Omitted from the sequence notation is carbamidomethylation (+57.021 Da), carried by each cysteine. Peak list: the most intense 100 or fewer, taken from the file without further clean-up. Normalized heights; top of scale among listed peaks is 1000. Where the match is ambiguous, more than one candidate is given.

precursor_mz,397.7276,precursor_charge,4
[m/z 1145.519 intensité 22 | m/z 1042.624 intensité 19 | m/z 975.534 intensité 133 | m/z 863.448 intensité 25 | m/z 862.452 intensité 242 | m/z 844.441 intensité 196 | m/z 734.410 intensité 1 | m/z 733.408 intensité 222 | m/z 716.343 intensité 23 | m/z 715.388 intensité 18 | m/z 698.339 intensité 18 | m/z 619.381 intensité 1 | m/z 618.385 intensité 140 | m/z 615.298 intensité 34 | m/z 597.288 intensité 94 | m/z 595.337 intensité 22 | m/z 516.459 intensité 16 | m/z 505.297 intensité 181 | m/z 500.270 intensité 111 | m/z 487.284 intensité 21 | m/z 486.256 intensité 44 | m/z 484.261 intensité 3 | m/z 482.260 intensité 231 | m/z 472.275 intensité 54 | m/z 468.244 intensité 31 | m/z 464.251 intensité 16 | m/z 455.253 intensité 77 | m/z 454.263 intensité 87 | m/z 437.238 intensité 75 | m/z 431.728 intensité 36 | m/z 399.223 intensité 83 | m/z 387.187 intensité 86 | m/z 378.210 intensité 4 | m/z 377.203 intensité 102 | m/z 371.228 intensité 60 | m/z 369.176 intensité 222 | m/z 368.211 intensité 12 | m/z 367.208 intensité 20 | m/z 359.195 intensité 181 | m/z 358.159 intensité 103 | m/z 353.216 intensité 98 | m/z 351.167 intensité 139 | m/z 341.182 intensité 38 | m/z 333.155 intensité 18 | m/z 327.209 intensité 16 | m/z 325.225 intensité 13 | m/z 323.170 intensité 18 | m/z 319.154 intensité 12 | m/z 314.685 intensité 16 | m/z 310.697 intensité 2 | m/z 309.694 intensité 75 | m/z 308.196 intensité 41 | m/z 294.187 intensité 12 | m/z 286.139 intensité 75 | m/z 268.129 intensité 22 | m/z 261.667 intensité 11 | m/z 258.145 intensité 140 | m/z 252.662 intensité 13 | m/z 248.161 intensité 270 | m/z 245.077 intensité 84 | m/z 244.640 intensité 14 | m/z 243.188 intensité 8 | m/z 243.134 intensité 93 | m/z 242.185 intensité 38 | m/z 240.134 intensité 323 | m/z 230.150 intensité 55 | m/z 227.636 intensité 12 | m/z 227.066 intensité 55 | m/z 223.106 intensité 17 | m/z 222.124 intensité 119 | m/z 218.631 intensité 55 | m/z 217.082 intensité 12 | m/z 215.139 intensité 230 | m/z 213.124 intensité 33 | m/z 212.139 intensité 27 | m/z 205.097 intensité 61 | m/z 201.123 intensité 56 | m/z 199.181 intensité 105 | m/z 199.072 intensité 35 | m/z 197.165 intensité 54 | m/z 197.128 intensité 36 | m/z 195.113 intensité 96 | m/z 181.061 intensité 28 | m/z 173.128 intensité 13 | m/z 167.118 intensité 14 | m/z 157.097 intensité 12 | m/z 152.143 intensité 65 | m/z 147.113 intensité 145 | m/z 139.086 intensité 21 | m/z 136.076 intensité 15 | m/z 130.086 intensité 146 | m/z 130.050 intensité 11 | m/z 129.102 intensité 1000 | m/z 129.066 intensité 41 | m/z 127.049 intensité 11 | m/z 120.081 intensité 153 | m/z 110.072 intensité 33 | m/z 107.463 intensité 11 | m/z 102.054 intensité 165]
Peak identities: {"147.113": "y1 +K", "248.161": "y2 +T", "377.203": "y3 +E", "505.297": "y4 +K", "618.385": "y5 +L", "309.694": "y5^2+", "733.408": "y6 +D", "367.208": "y6^2+", "862.452": "y7 +E", "431.728": "y7^2+", "975.534": "y8 +I", "258.145": "b2 +EK", "387.187": "b3 +E", "500.270": "b4 +L", "129.102": "y1-H2O", "130.086": "y1-NH3", "487.284": "y4-H2O", "244.640": "y4-NH3^2+", "844.441": "y7-H2O", "240.134": "b2-H2O", "369.176": "b3-H2O", "482.260": "b4-H2O", "102.054": "a1", "230.150": "a2", "359.195": "a3", "472.275": "a4", "215.139": "EL-CO internal", "217.082": "ED-CO internal", "227.066": "ED-H2O internal", "242.185": "LK internal", "243.134": "EL internal", "245.077": "ED internal", "353.216": "KEL-H2O internal", "358.159": "IED internal", "371.228": "KEL internal", "486.256": "EDLK internal", "243.188": "LK internal isotope", "378.210": "y3 isotope", "734.410": "y6 isotope", "863.448": "y7 isotope"}
Proposed sequence: EKELLIEDLKETK (99%)
Mods: none
Intensity explained: 71%
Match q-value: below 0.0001
Order taken from the database: E1-K2

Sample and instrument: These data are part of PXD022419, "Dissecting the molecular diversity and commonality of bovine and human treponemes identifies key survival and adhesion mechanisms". Sample details: material: cell pellet. The digestion used trypsin. Note that the instrument was Q Exactive.